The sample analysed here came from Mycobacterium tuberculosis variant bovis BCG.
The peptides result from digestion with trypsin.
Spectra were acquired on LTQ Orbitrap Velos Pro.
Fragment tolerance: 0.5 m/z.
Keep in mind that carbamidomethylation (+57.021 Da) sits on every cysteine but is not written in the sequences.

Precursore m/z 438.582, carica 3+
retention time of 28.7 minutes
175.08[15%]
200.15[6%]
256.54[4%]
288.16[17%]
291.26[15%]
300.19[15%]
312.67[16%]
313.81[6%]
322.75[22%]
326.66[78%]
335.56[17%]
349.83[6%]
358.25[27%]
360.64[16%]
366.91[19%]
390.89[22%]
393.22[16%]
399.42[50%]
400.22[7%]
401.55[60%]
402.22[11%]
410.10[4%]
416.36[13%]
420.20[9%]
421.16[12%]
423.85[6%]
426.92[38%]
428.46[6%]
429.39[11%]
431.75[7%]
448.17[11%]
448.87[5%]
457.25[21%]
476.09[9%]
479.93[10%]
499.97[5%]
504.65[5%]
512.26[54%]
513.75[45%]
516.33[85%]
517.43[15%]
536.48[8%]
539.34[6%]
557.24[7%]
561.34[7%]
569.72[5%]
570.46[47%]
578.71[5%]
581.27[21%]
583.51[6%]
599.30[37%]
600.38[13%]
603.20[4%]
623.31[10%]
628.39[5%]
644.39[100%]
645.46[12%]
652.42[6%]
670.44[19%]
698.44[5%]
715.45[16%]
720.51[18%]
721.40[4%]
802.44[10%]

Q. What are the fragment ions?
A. 175.08 y1, 288.16 y2, 516.33 y4, 644.39 y5, 322.75 y5++, 715.45 y6, 358.25 y6++, 802.44 y7, 402.22 y7++, 200.15 b5++, 512.26 b6, 599.30 b7, 670.44 b8, 335.56 b8++, 457.25 b10++, 513.75 b11++, 570.46 b12++, 698.44 y6-NH3, 291.26 b7-H2O++, 652.42 b8-H2O, 326.66 b8-H2O++, 390.89 b9-H2O++, 300.19 b7++ or a4, 399.42 b5 or b9++, 517.43 y4 iso1, 600.38 b7 iso1, 645.46 y5 iso1

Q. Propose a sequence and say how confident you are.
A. RGGGALSAQDLLR
Match confidence: 0.99

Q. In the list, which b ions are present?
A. b5, b6, b7, b8, b10, b11 and b12.

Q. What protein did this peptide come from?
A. Trehalose monomycolate exporter MmpL3 (mmpL3, P9WJV5), residues 927 to 939.